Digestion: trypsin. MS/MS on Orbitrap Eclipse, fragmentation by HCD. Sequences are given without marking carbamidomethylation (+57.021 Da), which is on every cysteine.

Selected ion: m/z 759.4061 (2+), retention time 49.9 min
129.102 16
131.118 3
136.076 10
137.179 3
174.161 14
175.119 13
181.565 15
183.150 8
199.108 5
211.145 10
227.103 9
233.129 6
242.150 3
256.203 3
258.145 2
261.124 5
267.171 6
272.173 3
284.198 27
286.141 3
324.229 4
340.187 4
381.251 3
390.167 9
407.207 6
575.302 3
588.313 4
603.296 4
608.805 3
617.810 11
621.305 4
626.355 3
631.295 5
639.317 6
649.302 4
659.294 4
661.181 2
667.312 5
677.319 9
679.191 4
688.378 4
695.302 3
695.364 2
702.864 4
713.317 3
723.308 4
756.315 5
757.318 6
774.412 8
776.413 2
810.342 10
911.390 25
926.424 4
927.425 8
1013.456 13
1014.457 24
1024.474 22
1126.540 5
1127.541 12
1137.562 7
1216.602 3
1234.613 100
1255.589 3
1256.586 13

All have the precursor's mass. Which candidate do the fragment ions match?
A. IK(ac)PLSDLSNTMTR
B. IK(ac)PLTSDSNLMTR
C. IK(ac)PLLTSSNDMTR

C, that is, IK(ac)PLLTSSNDMTR.

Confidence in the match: confident
Assigned peaks: 175.119 (y1), 407.207 (y3), 723.308 (y6), 810.342 (y7), 911.390 (y8), 1024.474 (y9), 1137.562 (y10), 1234.613 (y11), 617.810 (y11^2), 702.864 (y12^2), 284.198 (b2), 381.251 (b3), 1216.602 (y11-H2O), 608.805 (y11-H2O^2), 267.171 (b2-NH3), 256.203 (a2), 183.150 (int(PL-CO)), 211.145 (int(PL)), 324.229 (int(PLL))
Probably co-isolated: YPEISGLYSSEDR (2+), giving 261.124 (b2), 390.167 (b3), 756.315 (y6), 926.424 (y8), 1013.456 (y9), 1126.540 (y10), 1255.589 (y11)